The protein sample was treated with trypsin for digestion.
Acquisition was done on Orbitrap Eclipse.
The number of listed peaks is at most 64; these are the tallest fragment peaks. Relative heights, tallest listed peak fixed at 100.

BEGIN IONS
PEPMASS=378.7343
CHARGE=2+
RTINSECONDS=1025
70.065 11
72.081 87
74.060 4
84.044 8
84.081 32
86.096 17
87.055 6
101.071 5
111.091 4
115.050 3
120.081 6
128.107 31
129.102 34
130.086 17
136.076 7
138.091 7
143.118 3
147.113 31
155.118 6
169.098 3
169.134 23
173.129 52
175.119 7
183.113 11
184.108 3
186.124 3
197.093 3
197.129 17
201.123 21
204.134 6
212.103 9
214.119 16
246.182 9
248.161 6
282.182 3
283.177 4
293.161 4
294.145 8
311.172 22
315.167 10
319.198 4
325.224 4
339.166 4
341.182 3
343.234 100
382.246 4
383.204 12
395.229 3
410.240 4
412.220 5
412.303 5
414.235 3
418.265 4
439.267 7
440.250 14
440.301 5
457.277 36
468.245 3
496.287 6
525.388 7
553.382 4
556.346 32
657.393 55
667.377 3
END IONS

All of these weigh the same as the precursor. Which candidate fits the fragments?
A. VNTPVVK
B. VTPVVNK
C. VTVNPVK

Chosen: C (VTVNPVK). The b and y ions that match come to 6 for A, 4 for B and 8 for C.

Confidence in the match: very strong
Fragment annotation: 147.11 = y1, 246.18 = y2, 343.23 = y3, 457.28 = y4, 556.35 = y5, 657.39 = y6, 201.12 = b2, 414.24 = b4, 129.10 = y1-H2O, 130.09 = y1-NH3, 325.22 = y3-H2O, 439.27 = y4-H2O, 440.25 = y4-NH3, 183.11 = b2-H2O, 282.18 = b3-H2O, 173.13 = a2, 169.13 = internal PV-CO, 184.11 = internal NP-CO, 186.12 = internal VN-CO, 197.13 = internal PV, 212.10 = internal NP, 214.12 = internal VN, 311.17 = internal VNP, 315.17 = internal TVN, 410.24 = internal VNPV, 412.22 = internal TVNP, 70.07 = Imm-P, 72.08 = Imm-V, 74.06 = Imm-T, 84.08 = Imm-K-NH3, 87.06 = Imm-N